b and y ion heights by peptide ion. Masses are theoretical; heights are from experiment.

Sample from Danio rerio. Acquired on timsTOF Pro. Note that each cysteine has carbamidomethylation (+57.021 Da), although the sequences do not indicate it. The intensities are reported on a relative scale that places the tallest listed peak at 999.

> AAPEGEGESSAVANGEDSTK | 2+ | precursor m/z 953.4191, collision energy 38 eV
BEGIN PEAKS
1270.555 351 <b14>
1085.475 661 <b12>
991.469 324 <y10>
986.406 243 <b11>
920.432 716 <y9>
828.337 122 <b9>
821.364 257 <y8>
750.326 635 <y7>
741.305 540 <b8>
636.284 702 <y6>
612.262 122 <b7>
555.241 999 <b6>
450.219 540 <y4>
426.198 270 <b5>
369.177 419 <b4>
END PEAKS

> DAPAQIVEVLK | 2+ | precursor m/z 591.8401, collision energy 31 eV
BEGIN PEAKS
1036.567 183 <b10>
996.609 497 <y9>
923.483 111 <b9>
899.556 893 <y8>
828.519 695 <y7>
700.460 999 <y6>
695.372 270 <b7>
596.304 188 <b6>
587.376 647 <y5>
488.308 584 <y4>
483.220 106 <b5>
359.265 526 <y3>
355.161 140 <b4>
284.124 159 <b3>
260.197 217 <y2>
END PEAKS

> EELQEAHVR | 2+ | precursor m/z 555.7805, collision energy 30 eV
BEGIN PEAKS
852.469 611 <y7>
837.374 250 <b7>
739.385 999 <y6>
700.315 76 <b6>
629.278 187 <b5>
611.326 833 <y5>
500.235 278 <b4>
482.283 631 <y4>
411.246 347 <y3>
372.177 257 <b3>
274.187 83 <y2>
259.092 319 <b2>
END PEAKS

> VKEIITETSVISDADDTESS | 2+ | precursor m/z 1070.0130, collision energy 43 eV
BEGIN PEAKS
1486.800 166 <b14>
1326.554 83 <y13>
1300.736 92 <b12>
1225.507 175 <y12>
1213.704 308 <b11>
1138.475 233 <y11>
1100.620 433 <b10>
1039.406 400 <y10>
1001.551 308 <b9>
926.322 541 <y9>
914.519 275 <b8>
839.290 175 <y8>
813.472 108 <b7>
724.263 316 <y7>
684.429 316 <b6>
653.226 200 <y6>
583.381 999 <b5>
538.199 466 <y5>
470.297 774 <b4>
423.172 83 <y4>
357.213 358 <b3>
322.124 275 <y3>
193.082 807 <y2>
END PEAKS

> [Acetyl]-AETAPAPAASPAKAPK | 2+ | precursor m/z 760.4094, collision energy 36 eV
BEGIN PEAKS
1277.721 88 <y14>
1176.674 147 <y13>
1105.636 198 <y12>
1008.584 95 <y11>
937.547 95 <y10>
769.457 176 <y8>
698.420 184 <y7>
680.325 287 <b7>
611.388 242 <y6>
583.272 81 <b6>
512.235 73 <b5>
443.298 147 <y4>
415.182 999 <b4>
344.145 345 <b3>
315.203 411 <y3>
244.166 301 <y2>
243.098 73 <b2>
END PEAKS

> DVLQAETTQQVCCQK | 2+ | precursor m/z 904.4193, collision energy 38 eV
BEGIN PEAKS
1281.556 500 <y10>
1051.466 579 <y8>
858.420 973 <b8>
822.360 657 <y6>
757.373 999 <b7>
694.301 579 <y5>
656.325 946 <b6>
595.233 657 <y4>
527.282 500 <b5>
456.245 683 <b4>
435.202 815 <y3>
328.187 894 <b3>
215.103 841 <b2>
END PEAKS